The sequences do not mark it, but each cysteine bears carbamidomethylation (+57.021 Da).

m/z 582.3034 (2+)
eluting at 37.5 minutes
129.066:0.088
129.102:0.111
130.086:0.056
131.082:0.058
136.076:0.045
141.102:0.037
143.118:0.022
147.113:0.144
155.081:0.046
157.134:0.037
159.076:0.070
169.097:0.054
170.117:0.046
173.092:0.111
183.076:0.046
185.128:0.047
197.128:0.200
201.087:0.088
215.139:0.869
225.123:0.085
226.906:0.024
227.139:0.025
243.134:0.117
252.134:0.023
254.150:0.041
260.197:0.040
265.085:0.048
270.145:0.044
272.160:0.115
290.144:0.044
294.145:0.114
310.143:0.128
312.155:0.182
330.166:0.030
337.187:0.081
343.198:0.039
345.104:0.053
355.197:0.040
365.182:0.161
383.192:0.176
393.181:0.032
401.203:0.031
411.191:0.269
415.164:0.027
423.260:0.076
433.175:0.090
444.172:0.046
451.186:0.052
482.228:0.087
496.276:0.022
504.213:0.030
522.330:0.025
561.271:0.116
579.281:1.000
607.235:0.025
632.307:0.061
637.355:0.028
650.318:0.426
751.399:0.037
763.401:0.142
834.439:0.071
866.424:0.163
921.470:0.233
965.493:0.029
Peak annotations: y1 147.113, y2 310.143, y3 411.191, y4 482.228, y5 579.281, y5^2 290.144, y6 650.318, y7 763.401, y8 834.439, y9 921.470, b2 243.134, b3 330.166, b4 401.203, y1-H2O 129.102, y1-NH3 130.086, y3-H2O 393.181, y5-H2O 561.271, y6-H2O 632.307, b2-H2O 225.123, b3-H2O 312.155, b4-H2O 383.192, b5-H2O 496.276, a2 215.139, internal SA-CO 131.082, internal AP-CO 141.102, internal AT-H2O 155.081, internal AL-CO 157.134, internal SA 159.076, internal AP 169.097, internal AT 173.092, internal AL 185.128, internal PAT-H2O 252.134, internal ISA-H2O 254.150, internal TM[Dioxidation] 265.085, internal PAT 270.145, internal ISA 272.160, internal SALA 343.198, internal PATM[Dioxidation] 433.175
Sequence: EISALAPATM[Dioxidation]K
ID confidence: 0.90
Modified residues: dioxidation on M10; Monoisotopic mass: 1162.5904 Da; Precursor mass error: +1.6 ppm; Matched intensity: 77%; Order not fixed by the main ion series: E1-I2

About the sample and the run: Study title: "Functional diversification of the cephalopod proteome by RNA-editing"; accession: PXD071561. The biological source of the sample is Doryteuthis pealeii. Proteolysis: trypsin. Which instrument and fragmentation? Orbitrap Exploris 480 and HCD.